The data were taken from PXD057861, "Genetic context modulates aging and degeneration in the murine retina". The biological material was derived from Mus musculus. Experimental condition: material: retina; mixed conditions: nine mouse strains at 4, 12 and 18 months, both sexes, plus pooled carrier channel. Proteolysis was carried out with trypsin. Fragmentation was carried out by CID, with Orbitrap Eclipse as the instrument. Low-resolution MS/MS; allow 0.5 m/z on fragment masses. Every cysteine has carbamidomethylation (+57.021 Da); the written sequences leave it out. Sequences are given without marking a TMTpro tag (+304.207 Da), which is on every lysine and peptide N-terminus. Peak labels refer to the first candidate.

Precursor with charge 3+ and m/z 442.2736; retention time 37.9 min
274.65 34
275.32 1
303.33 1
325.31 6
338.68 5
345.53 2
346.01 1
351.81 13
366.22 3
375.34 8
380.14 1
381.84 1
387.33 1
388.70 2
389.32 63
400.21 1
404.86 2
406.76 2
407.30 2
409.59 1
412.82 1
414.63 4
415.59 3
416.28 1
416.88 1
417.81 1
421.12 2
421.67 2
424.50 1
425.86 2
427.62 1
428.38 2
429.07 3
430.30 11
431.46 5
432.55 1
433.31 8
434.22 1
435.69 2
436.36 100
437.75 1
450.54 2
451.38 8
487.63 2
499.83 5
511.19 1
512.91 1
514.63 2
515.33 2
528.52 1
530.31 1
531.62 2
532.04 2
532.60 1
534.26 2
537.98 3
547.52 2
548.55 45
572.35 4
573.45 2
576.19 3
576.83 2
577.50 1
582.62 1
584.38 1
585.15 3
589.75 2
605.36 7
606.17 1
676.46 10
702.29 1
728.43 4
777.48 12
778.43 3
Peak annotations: 274.65: y2++; 325.31: b4++; 389.32: b5++; 433.31: y1-H2O; 434.22: y1-H2O isotope; 436.36: p-H2O+++; 451.38: y1; 548.55: y2; 676.46: y3; 777.48: b5; 778.43: b5 isotope
Plausible peptides:
1. GISSQPK (60%)